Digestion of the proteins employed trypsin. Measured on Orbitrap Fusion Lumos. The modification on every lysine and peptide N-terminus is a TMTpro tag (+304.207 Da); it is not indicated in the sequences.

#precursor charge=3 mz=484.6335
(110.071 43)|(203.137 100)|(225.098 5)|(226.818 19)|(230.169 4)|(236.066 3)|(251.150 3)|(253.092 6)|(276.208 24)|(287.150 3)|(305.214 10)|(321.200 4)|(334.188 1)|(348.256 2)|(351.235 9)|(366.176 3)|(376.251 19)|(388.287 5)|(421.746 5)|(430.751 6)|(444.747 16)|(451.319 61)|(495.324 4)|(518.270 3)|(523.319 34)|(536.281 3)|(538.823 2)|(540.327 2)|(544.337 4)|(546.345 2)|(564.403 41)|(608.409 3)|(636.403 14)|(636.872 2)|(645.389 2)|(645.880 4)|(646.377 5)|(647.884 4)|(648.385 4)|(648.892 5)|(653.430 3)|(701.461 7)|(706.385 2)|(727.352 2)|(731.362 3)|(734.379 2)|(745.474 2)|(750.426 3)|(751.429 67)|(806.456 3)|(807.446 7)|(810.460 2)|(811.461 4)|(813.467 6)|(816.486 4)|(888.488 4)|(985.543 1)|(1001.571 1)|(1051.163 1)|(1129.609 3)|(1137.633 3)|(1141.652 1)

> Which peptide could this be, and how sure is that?
AFIDHLK
P(correct): 0.99

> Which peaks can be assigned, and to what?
{"451.319": "y1", "564.403": "y2", "701.461": "y3", "351.235": "y3(2+)", "816.486": "y4", "538.823": "y6(2+)", "376.251": "b1", "523.319": "b2", "636.403": "b3", "751.429": "b4", "888.488": "b5", "444.747": "b5(2+)", "1001.571": "b6", "348.256": "a1", "495.324": "a2", "608.409": "a3", "225.098": "DH-CO internal", "251.150": "HL internal", "253.092": "DH internal", "366.176": "IDH internal", "110.071": "imm. H", "305.214": "whole tag"}

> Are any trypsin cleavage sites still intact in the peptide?
None.

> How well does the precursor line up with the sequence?
-0.5 ppm, based on a calculated m/z of 484.6337.